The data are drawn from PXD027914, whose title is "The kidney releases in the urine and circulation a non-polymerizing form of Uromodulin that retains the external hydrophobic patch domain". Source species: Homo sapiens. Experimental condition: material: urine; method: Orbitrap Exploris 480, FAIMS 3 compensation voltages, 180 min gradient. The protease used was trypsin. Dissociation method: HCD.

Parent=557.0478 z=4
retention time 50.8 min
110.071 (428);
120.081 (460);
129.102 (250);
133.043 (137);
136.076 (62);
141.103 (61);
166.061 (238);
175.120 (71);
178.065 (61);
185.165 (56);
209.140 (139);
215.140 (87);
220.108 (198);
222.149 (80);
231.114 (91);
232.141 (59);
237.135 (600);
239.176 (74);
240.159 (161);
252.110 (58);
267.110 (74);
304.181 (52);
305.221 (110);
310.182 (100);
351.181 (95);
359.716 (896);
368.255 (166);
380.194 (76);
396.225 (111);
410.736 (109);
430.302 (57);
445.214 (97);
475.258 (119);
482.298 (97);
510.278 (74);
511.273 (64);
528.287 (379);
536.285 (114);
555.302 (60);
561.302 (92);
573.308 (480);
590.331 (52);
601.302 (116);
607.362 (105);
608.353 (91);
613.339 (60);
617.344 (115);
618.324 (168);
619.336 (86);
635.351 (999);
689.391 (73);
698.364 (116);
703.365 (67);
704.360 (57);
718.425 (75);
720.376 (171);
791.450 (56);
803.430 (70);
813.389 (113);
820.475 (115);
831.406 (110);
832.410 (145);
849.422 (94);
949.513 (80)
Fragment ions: 110.071: imm. H | 175.120: y1 | 215.140: a2 | 232.141: y2 | 380.194: b3 | 561.302: y5 | 698.364: y6 | 813.389: y7
Proposed sequence: IEHELHELGLLKDHSLEGR - moderate
Neutral mass: 2224.162 Da